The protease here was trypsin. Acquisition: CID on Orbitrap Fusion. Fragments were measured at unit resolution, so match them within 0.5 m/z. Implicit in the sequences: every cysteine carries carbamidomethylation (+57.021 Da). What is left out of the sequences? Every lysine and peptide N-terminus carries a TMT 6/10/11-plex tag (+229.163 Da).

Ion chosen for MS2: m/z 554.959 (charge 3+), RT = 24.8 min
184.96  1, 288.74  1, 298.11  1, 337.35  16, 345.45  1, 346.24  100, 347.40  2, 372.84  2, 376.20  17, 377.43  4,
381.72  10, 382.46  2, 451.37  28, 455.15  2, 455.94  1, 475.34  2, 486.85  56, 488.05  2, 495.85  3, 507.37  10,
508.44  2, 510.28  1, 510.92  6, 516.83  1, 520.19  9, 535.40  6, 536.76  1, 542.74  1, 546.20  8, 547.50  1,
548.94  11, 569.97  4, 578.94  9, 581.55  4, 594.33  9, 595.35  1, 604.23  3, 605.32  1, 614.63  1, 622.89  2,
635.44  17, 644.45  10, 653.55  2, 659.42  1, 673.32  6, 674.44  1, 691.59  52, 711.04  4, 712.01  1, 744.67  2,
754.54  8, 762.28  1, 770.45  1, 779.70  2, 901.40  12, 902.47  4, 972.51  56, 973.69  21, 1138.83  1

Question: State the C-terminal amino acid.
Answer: Lysine [K].

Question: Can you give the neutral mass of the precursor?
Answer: That works out to 1661.855 Da: (m/z − 1.00728) × 3.

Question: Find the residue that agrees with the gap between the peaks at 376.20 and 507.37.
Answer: Difference 131.17, in line with methionine (M) (residue mass 131.04).

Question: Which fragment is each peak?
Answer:
376.20 → y1 +K
507.37 → y2 +M
594.33 → y3 +S
691.59 → y4 +P
346.24 → y4++
381.72 → y5++ +A
754.54 → b4
901.40 → b5 +F
451.37 → b5++
972.51 → b6 +A
486.85 → b6++
535.40 → b7++ +P
578.94 → b8++ +S
644.45 → b9++ +M
673.32 → y4-H2O
372.84 → y5-H2O++
569.97 → b8-H2O++
635.44 → b9-H2O++
548.94 → precursor-H2O+++
508.44 → y2 isotope
595.35 → y3 isotope
674.44 → y4-H2O isotope
902.47 → b5 isotope
973.69 → b6 isotope

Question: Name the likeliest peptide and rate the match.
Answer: ETMYFAPSMK
Conf.: 0.99

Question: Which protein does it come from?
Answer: H/ACA ribonucleoprotein complex non-core subunit NAF1 (NAF1, Q96HR8), residues 271 to 280.

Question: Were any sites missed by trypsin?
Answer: Count: 0.

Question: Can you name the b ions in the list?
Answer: b4, b5, b6, b7, b8 and b9.